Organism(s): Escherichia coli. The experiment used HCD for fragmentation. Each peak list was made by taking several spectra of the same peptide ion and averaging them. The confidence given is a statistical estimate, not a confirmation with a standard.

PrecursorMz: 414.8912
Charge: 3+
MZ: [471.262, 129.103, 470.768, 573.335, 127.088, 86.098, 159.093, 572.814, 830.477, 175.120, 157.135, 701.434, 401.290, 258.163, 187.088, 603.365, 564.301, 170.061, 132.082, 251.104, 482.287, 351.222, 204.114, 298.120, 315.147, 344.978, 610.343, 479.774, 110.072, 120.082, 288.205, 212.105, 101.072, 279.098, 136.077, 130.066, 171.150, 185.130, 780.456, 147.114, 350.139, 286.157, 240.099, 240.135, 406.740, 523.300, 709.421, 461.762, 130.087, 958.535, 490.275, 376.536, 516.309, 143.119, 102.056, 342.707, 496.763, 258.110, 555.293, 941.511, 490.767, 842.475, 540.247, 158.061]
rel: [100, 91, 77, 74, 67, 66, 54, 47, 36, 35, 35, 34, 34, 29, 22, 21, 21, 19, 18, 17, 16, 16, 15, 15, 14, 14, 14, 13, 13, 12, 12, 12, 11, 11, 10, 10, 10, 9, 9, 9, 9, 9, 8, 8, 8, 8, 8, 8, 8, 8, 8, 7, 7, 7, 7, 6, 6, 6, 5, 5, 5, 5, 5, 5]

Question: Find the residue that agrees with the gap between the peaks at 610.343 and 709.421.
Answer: The residue mass of valine (V) is 99.068, which matches the gap of 99.078.

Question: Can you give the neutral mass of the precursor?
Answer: In daltons, 1241.652, from (m/z − 1.00728) × 3.

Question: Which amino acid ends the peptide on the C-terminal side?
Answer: Arginine, R.

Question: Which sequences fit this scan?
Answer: ALDYAVQAVHR 99%

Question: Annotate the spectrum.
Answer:
* 86.10 = imm(L/I)
* 101.07 = imm(Q)
* 110.07 = imm(H)
* 136.08 = imm(Y)
* 157.14 = a2
* 175.12 = y1
* 185.13 = b2
* 482.29 = y4
* 610.34 = y5
* 709.42 = y6
* 780.46 = y7

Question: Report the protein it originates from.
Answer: Multiphosphoryl transfer protein 2 (ptsA, P32670), residues 596 to 606.

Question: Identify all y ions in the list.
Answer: y1, y4, y5, y6 and y7.

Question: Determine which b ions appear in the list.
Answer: b2.